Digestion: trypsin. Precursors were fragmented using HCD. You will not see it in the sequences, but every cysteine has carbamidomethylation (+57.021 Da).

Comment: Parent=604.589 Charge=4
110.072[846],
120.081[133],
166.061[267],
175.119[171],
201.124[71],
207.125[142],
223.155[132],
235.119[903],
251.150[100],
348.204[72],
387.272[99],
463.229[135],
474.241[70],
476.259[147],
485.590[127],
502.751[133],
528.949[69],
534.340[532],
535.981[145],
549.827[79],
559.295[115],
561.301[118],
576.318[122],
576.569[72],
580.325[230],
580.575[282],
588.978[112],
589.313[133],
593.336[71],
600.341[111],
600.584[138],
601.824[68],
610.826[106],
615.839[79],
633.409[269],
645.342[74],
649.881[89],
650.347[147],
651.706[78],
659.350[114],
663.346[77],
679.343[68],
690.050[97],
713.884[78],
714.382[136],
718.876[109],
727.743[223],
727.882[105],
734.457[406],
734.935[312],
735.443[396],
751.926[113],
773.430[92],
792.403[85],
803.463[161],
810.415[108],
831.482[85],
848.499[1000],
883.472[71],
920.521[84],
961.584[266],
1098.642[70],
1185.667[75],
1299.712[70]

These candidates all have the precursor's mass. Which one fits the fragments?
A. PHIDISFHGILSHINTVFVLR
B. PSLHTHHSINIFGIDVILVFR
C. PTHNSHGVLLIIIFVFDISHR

A - PHIDISFHGILSHINTVFVLR.

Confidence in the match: 99%
Ion assignments:
848.499 y7
235.119 b2
110.072 imm(H)
534.340 y4
734.457 y6
735.443 y13^2+ iso1
734.935 y13^2+
580.575 y20^4+ iso1
633.409 y5
961.584 y8
580.325 y20^4+
727.743 y19^3+
175.119 y1
803.463 y14^2+
650.347 b12-18^2+
535.981 y14^3+
207.125 a2
463.229 b4
120.081 imm(F)
502.751 b9^2+
223.155 int HI-28
485.590 b13^3+
576.318 b5
561.301 b15^3+
559.295 b10^2+
659.350 b12^2+
718.876 b13-18^2+
810.415 b7
727.882 b13^2+
251.150 int HI
387.272 y3
690.050 y18^3+
773.430 y20^3+
649.881 y11^2+
792.403 b7-18
920.521 y16^2+
615.839 b11^2+
549.827 y9^2+
651.706 y17^3+
663.346 b6
1185.667 y10
645.342 b6-18
348.204 b3
201.124 int IS
593.336 y10^2+
474.241 b8^2+
1098.642 y9